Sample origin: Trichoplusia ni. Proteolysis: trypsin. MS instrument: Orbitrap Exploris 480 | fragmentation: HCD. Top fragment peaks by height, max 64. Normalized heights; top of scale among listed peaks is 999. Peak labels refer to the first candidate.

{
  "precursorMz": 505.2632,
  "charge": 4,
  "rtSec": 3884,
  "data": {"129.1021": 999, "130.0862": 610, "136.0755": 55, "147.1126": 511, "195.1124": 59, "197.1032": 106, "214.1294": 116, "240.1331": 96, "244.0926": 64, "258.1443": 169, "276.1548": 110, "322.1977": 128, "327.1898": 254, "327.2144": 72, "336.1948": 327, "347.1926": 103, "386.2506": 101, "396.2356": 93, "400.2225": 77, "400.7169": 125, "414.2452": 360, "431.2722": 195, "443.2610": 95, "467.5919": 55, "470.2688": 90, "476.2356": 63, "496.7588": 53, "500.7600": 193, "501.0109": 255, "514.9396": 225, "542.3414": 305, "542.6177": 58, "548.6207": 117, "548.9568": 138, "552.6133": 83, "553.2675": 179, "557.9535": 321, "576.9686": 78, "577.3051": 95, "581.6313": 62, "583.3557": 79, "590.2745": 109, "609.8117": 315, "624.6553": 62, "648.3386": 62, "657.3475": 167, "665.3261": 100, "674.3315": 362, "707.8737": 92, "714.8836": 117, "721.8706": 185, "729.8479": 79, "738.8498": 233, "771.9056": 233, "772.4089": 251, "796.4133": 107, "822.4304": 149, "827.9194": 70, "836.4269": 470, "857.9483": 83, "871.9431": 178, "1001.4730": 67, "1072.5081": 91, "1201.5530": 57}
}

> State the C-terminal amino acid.
It is lysine (K).

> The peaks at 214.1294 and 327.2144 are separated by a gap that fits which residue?
The separation is 113.0850, consistent with leucine or isoleucine (L/I) at residue mass 113.0841.

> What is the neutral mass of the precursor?
The value is 2017.024 Da, the product of (m/z − 1.00728) and 4.

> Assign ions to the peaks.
{"y1 +K": 147.1126, "y2 +E": 276.1548, "y3 +A": 347.1926, "y4 +E": 476.2356, "y5 +N": 590.2745, "y9++": 553.2675, "y10++ +I": 609.8117, "y11++ +E": 674.3315, "y12++ +E": 738.8498, "b2 +GR": 214.1294, "b3 +L": 327.2144, "b4 +S": 414.2452, "b5 +K": 542.3414, "b6++ +E": 336.1948, "b7++ +E": 400.7169, "b10+++ +IER": 400.2225, "b12++ +MV": 714.8836, "b13++ +N": 771.9056, "b13+++": 514.9396, "b14++ +E": 836.4269, "b14+++": 557.9535, "b15++ +A": 871.9431, "b15+++": 581.6313, "y1-H2O": 129.1021, "y1-NH3": 130.0862, "y2-H2O": 258.1443, "y11-H2O++": 665.3261, "y12-H2O++": 729.8479, "b2-NH3": 197.1032, "b4-H2O": 396.2356, "b6-H2O++": 327.1898, "b14-NH3++": 827.9194, "a4": 386.2506, "precursor-H2O++++": 500.7600, "precursor-NH3++++": 501.0109, "int(NE)": 244.0926, "b13++ iso1": 772.4089}

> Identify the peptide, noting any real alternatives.
GRLSKEEIERMVNEAEK
Conf.: almost certain

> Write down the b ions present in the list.
b2, b3, b4, b5, b6, b7, b10, b12, b13, b14 and b15.

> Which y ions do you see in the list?
y1, y2, y3, y4, y5, y9, y10, y11 and y12.

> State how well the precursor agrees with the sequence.
theoretical_mz=505.2638; error=-1.3 ppm.